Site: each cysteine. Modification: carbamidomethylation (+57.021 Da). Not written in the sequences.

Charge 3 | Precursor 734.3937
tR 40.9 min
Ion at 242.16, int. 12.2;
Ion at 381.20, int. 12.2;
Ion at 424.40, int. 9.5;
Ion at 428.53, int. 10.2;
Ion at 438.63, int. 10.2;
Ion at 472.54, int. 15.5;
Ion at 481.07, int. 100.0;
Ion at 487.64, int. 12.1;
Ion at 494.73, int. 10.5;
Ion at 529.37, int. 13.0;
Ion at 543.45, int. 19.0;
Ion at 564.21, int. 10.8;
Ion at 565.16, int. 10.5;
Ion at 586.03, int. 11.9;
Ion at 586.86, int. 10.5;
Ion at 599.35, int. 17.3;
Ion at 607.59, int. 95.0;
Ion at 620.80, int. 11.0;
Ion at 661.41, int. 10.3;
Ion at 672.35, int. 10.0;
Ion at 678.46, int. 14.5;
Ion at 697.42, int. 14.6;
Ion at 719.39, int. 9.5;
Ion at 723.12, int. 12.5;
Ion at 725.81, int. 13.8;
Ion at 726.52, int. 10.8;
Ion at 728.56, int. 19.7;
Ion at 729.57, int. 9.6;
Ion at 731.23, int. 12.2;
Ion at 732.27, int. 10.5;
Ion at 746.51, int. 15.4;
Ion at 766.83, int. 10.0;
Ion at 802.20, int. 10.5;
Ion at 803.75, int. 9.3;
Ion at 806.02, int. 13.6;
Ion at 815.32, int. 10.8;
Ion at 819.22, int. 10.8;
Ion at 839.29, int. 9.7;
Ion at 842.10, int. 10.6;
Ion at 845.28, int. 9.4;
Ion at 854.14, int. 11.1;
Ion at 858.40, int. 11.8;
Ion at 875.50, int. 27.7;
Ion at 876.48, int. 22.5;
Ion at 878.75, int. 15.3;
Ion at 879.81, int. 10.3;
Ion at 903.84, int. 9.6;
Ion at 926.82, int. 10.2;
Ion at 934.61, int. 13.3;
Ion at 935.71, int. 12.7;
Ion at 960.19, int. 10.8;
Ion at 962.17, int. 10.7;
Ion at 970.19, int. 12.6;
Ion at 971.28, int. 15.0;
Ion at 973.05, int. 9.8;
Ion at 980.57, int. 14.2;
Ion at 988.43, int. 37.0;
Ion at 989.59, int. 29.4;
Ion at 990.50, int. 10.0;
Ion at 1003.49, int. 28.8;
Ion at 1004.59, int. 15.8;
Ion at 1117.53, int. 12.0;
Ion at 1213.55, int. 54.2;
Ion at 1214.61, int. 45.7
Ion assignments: 381.20 [y3] | 599.35 [y5] | 746.51 [y6] | 1003.49 [y8] | 1213.55 [y10] | 607.59 [y10²⁺] | 980.57 [y17²⁺] | 242.16 [b2] | 988.43 [b9] | 494.73 [b9²⁺] | 543.45 [b10²⁺] | 802.20 [b14²⁺] | 858.40 [b8-NH3] | 875.50 [b8 or b15²⁺] | 989.59 [b9 M+1] | 1004.59 [y8 M+1] | 1214.61 [y10 M+1]
Top candidate: KLADKDGFIPLEQFFAYAK
Match probability: 99%
Also possible: none found
Calculated monoisotopic mass: 2200.1568 Da | Explained intensity: 42% | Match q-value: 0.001 | Protein match: Histidine phosphatase family protein (acp-6, Q9GUF2) | Protein positions: 349-367 | Organism: Caenorhabditis elegans | Precursor neutral mass: 2200.159 Da

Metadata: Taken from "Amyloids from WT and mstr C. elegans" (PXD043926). Material from Caenorhabditis elegans was analysed. Sample details: strain: N2; genotype: wild type; material: whole worms; time: young adult; extract: amyloid enrichment (water-recovered, NaCl-precipitated insoluble fraction). Protease: trypsin. For these measurements the instrument was Orbitrap Fusion Lumos and fragmentation was done by HCD. Low-resolution MS/MS; allow 0.5 m/z on fragment masses.